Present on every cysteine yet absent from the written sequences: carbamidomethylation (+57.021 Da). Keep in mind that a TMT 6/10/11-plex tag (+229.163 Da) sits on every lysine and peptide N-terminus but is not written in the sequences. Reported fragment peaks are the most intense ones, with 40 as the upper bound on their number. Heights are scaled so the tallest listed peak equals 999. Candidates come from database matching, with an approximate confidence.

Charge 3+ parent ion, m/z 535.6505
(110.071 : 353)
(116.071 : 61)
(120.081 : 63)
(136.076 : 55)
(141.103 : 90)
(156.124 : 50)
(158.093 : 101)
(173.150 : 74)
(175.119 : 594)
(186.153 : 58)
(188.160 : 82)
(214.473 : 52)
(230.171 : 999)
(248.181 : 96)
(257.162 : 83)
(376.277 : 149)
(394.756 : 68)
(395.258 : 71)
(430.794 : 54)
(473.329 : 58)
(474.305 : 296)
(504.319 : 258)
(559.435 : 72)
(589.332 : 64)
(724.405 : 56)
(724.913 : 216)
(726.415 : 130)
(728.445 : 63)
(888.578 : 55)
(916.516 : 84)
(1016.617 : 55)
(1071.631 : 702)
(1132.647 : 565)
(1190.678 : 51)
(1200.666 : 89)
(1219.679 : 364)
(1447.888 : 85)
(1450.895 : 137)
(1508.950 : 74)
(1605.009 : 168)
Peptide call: KSNVEDSIVR
Confidence in the match: 90%
Modifications: only the fixed ones
Molecular formula: C63[13C]8H123N17[15N]2O22
Calculated monoisotopic mass: 1603.9299 Da
Mass error: -0.2 ppm
Observed mass: 1603.930 Da
Order taken from the database: K1-N3, V4-E5, S7-V9
Assigned peaks: 230.17 [tag ion]; 175.12 [y1]; 474.31 [y4]; 158.09 [y1-NH3]; 1200.67 [b7-H2O]; 257.16 [y2-NH3]; 559.44 [a1]; 394.76 [b3++]; 589.33 [y5]; 1016.62 [b5]

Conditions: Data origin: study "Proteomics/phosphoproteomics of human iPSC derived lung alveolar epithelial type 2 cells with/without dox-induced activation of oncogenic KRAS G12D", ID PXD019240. The sample was sourced from Homo sapiens. Conditions of this sample: strain: iPSC line with NKX2-1 GFP and SFTPC tdTomato reporters; material: iPSC-derived alveolar epithelial type 2 cells; genotype: doxycycline-inducible KRAS G12D in AAVS1; extract: whole proteome; tmt mix: doxycycline vs vehicle. Digestion of the proteins employed trypsin. Measurements were performed with Q Exactive HF-X as the instrument. The software merged each recognised isotope cluster into one peak at charge 1.